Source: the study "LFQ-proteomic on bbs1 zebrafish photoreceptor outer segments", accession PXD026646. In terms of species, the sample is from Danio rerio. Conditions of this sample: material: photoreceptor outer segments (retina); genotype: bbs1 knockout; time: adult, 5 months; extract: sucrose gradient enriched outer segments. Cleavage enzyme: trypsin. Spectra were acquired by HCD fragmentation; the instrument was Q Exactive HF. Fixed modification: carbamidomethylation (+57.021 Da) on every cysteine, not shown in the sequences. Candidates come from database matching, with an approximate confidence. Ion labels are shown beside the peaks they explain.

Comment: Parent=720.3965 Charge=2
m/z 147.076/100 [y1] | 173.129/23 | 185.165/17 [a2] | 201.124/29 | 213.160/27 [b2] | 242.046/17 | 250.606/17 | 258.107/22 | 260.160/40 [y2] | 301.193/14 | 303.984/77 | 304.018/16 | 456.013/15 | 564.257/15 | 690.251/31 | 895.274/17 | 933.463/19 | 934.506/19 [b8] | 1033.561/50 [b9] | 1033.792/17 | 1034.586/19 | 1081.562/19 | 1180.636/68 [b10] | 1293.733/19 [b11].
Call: VLLDLHQDVFIQ
Confidence: 90%
Runners-up: none found
Modified residues: none
Error: -2.5 ppm
Matched intensity: 48%
Backbone bonds with an ion: 5 of 11
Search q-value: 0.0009
Measured neutral mass: 1438.778 Da